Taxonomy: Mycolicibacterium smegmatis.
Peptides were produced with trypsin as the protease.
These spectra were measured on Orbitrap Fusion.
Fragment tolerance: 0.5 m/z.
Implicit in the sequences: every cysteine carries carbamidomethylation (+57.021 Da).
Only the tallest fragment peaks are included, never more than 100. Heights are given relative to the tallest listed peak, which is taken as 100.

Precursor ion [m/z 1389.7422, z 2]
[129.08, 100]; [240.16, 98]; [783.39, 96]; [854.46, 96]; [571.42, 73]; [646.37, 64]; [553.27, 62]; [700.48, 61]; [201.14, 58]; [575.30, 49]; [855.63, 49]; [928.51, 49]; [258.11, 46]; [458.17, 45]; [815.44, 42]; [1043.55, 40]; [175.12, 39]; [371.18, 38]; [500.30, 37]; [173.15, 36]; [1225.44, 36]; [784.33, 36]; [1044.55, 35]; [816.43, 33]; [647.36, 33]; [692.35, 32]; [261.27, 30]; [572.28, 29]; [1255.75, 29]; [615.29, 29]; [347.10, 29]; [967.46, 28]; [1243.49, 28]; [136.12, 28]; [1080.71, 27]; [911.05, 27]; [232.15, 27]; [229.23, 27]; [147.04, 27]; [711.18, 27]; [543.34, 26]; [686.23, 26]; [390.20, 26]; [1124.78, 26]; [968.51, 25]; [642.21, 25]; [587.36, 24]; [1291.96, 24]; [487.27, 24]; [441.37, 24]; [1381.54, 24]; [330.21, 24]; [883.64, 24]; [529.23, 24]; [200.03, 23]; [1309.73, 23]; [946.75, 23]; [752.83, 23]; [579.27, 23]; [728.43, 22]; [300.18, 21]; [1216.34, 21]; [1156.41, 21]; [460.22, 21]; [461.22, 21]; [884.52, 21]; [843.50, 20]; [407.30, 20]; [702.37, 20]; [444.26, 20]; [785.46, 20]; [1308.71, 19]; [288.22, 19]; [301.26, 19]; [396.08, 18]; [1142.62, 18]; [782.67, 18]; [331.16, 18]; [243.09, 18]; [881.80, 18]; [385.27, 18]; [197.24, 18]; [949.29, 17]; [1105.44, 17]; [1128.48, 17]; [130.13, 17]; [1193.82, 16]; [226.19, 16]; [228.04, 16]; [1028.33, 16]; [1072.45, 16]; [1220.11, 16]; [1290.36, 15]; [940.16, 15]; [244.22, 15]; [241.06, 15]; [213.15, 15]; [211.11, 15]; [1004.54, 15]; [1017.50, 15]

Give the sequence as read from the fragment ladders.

Precursor m/z = 1389.7422, charge = 2+, neutral mass = 2777.470 Da.

y fragments, read from the C-terminus, starting with one water and one proton (19.018):
y1 147.04: +128.02 = K/Q
y ion 575.30: +428.26 = a gap that this step does not resolve
y ion 646.37: +71.07 = A
y ion 783.39: +137.02 = H
y ion 854.46: +71.07 = A
y ion 967.46: +113.00 = L/I
y ion 1080.71: +113.25 = L/I
y ion 1193.82: +113.11 = L/I
y ion 1308.71: +114.89 = D
From the final y ion to the full peptide (MH+): 1469.77 = a gap that this step does not resolve

b series (read from the N-terminus; start 1.007, a proton):
b2 201.14: +200.13 = perhaps A + E, or L/I + S, or T + V (order unknown)
b3 330.21: +129.07 = E
b4 458.17: +127.96 = K/Q
b5 571.42: +113.25 = L/I
b6 700.48: +129.06 = E
b7 815.44: +114.96 = D
b8 928.51: +113.07 = L/I
b9 1043.55: +115.04 = D
b11 1255.75: +212.20 = perhaps D + P, or L/I + V (order unknown)

b 1255.75 plus y 1308.71 differs from the neutral mass plus two protons by 215.02 = perhaps K/Q + S, or N + T (order unknown)

Putting the steps together: [200.13 Da]E(K/Q)LEDLD[212.20 Da][215.02 Da]DLLLAHA[428.26 Da](K/Q). This is not a full sequence. Leu and Ile weigh the same, so both are written L.

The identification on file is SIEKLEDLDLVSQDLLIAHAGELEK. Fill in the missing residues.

200.13 = SI (calculated 200.116)
212.20 = LV (calculated 212.152)
215.02 = SQ (calculated 215.091)
428.26 = GELE (calculated 428.191)
The peptide's calculated mass is 2777.470 Da.

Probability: 0.99
Explained peaks: y1+ (147.04), y5+ (575.30), y6+ (646.37), y7+ (783.39), y8+ (854.46), y9+ (967.46), y10+ (1080.71), y11+ (1193.82), y12+ (1308.71), y22++ (1225.44), b2+ (201.14), b3+ (330.21), b4+ (458.17), b5+ (571.42), b6+ (700.48), b7+ (815.44), b8+ (928.51), b9+ (1043.55), b11+ (1255.75), y1-H2O+ (129.08), y4-H2O+ (500.30), b5-H2O+ (553.27), a2+ (173.15), a5+ (543.34), b5+ isotope (572.28), y6+ isotope (647.36), y7+ isotope (784.33), y8+ isotope (855.63)